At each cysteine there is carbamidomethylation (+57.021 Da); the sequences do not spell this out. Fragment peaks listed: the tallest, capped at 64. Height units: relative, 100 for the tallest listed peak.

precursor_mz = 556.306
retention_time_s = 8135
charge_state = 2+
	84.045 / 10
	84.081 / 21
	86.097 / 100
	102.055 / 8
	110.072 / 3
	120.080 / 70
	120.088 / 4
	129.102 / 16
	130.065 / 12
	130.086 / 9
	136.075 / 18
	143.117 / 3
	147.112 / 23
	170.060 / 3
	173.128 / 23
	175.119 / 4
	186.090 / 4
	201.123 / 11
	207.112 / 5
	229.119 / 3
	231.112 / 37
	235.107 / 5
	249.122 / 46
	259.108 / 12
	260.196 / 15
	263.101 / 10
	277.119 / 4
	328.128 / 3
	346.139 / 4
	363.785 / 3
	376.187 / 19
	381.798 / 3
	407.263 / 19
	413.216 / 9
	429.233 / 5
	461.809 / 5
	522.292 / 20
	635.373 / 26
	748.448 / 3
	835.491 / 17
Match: EFSLLDFLK
Chance of being right: 99%
PTMs: none
Elemental formula: C54H82N10O15
Theoretical neutral mass: 1110.5961 Da
Bonds covered: 7 of 8
Order not fixed by the main ion series: E1-F2
Peaks accounted for: E-H2O immonium (84.045); K-NH3 immonium (84.081); L/I immonium (86.097); a1 (102.055); F immonium (120.080); y1-H2O (129.102); y1-NH3 (130.086); y1 (147.112); SL-CO internal (173.128); SL internal (201.123); FS-CO internal (207.112); LD internal (229.119); FS internal (235.107); a2 (249.122); b2-H2O (259.108); y2 (260.196); DF internal (263.101); b2 (277.119); b3-H2O (346.139); LDF internal (376.187); y3 (407.263); SLLD internal (429.233); y4 (522.292); y5 (635.373); y6 (748.448); y7 (835.491)

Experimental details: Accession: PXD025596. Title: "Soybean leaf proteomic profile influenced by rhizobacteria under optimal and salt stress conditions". The biological material was derived from Glycine max. Experimental condition: material: leaf; setting: growth chamber, vermiculite; time: 28 days after planting. Cleavage enzyme: trypsin. Instrument: Q Exactive HF.